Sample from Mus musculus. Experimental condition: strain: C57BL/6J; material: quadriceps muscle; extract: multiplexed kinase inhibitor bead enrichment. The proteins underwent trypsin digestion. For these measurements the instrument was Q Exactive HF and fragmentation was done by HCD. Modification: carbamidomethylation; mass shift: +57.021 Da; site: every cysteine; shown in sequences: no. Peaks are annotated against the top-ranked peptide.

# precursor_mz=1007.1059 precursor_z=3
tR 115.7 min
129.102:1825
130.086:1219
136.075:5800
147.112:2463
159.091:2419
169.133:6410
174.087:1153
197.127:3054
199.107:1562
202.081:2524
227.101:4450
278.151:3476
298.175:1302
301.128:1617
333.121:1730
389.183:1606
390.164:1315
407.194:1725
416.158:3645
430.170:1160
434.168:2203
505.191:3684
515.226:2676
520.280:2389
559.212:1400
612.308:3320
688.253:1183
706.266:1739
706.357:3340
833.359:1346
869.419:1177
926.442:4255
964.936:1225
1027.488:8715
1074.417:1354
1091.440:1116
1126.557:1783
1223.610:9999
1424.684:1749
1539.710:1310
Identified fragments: 147.112 [y1 +K]; 278.151 [y2 +M]; 407.194 [y3 +E]; 520.280 [y4 +L]; 706.357 [y5 +W]; 869.419 [y6 +Y]; 926.442 [y7 +G]; 1027.488 [y8 +T]; 1126.557 [y9 +V]; 1223.610 [y10 +P]; 612.308 [y10²⁺]; 1424.684 [y13 +GGS]; 1539.710 [y14 +D]; 964.936 [y17²⁺ +PEY]; 202.081 [b2 +NS]; 333.121 [b3 +M]; 434.168 [b4 +T]; 833.359 [b7 +VNW]; 1091.440 [b9 +EE]; 129.102 [y1-H2O]; 130.086 [y1-NH3]; 389.183 [y3-H2O]; 390.164 [y3-NH3]; 416.158 [b4-H2O]; 515.226 [b5-H2O]; 1074.417 [b9-NH3]; 174.087 [a2]; 169.133 [int(PV-CO)]; 197.127 [int(PV)]; 199.107 [int(EP-CO)]; 227.101 [int(EP)]; 298.175 [int(PVT)]; 301.128 [int(NW)]; 430.170 [int(NWE)]; 505.191 [int(PEYD)]; 559.212 [int(NWEE)]; 136.075 [Y immonium]; 159.091 [W immonium]
Peptide call: NSMTVNWEEPEYDGGSPVTGYWLEMK (0.99)
Formula: C134H191N31O45S2; Calculated mass: 3018.3052 Da; Precursor error: -3.1 ppm; Protein's organism: Mus musculus; Neutral mass: 3018.296 Da; Order taken from the database: N1-S2, V5-W7, P10-Y12, G14-S16